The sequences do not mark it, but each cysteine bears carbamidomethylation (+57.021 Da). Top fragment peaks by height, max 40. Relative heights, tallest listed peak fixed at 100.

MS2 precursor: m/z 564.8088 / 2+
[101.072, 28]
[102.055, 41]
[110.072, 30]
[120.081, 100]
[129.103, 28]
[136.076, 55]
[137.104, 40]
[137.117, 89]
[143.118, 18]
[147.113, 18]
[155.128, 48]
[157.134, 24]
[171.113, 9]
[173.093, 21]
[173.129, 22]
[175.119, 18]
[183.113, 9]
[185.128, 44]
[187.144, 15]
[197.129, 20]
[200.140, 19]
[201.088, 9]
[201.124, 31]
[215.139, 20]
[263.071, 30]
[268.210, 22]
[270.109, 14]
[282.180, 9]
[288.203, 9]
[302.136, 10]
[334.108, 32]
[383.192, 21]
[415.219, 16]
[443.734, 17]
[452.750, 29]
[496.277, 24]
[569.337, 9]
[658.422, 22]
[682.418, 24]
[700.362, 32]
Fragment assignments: {"102.055": "imm(E)", "137.117": "y1-H2O", "155.128": "y1", "263.071": "b2", "268.210": "y2", "270.109": "b3-CH4SO", "334.108": "b3", "383.192": "b4-CH4SO", "496.277": "b5-CH4SO", "569.337": "y5", "682.418": "y6"}
Match: M(+15.99)DAILTEAIK(+8.01)
Estimated confidence: 99%
Precursor mass error: +3.8 ppm
Share of listed intensity explained: 33%

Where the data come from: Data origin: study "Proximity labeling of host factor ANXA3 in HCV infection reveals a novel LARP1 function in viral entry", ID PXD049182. Experimental condition: organism: Homo sapiens; hepatitis C virus; strain: Huh7.5; material: cell lysate streptavidin pull-down; extract: biotinylated proteins, streptavidin enrichment, in-gel trypsin digest. Proteins were proteolysed with trypsin. Acquisition: HCD on Q Exactive.